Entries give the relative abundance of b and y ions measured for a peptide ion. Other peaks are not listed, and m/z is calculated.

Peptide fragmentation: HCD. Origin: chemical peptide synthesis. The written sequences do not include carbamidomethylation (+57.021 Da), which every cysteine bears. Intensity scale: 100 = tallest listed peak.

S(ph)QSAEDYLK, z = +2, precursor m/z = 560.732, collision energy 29
147.113 81 y1
260.197 31 y2
296.064 15 b2
383.096 8 b3
413.203 6 y7++
423.260 50 y3
538.287 36 y4
667.330 49 y5
738.367 94 y6
825.399 100 y7

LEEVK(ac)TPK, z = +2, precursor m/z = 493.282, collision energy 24
147.113 1 y1
243.134 56 b2
244.166 8 y2
345.213 11 y3
372.177 12 b3
372.219 1 y6++
436.740 2 y7++
471.245 3 b4
515.319 18 y4
614.387 20 y5
641.350 1 b5
742.398 1 b6
743.430 100 y6
872.472 26 y7

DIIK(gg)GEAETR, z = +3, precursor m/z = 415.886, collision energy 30
175.119 7 y1
229.118 20 b2
238.627 1 y4++
276.167 32 y2
342.202 1 b3
405.209 13 y3
452.728 33 y7++
476.246 33 y4
509.270 24 y8++
605.289 10 y5
662.310 100 y6
904.448 15 y7

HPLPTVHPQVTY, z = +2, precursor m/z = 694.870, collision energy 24
182.081 26 y1
235.119 52 b2
283.129 5 y2
348.203 14 b3
382.197 2 y3
391.719 2 b7++
504.275 38 b9++
521.272 8 y9++
553.809 100 b10++
604.333 49 b11++
607.309 56 y5
626.340 45 y11++
645.372 12 b6
744.367 9 y6
782.431 56 b7
843.436 2 y7
1041.536 45 y9
1106.611 2 b10
1154.620 34 y10
1251.673 26 y11

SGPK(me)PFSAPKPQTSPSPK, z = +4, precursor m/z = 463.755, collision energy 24
145.061 13 b2
214.629 3 y4++
241.142 4 b5++
244.166 8 y2
314.676 2 b6++
356.201 11 y10+++
358.192 6 b7++
379.880 2 y11+++
384.224 4 b4
393.711 3 b8++
421.224 11 y8++
428.250 18 y4
481.277 5 b5
485.272 6 y9++
515.282 4 y5
533.798 100 y10++
537.635 4 y15+++
569.317 23 y11++
569.986 92 y16+++
588.993 31 y17+++
612.833 35 y12++
616.330 4 y6
618.840 4 b12++
628.345 13 b6
669.364 5 b13++
686.367 5 y13++
715.377 20 b7
734.893 15 y14++
786.414 7 b8
841.441 32 y8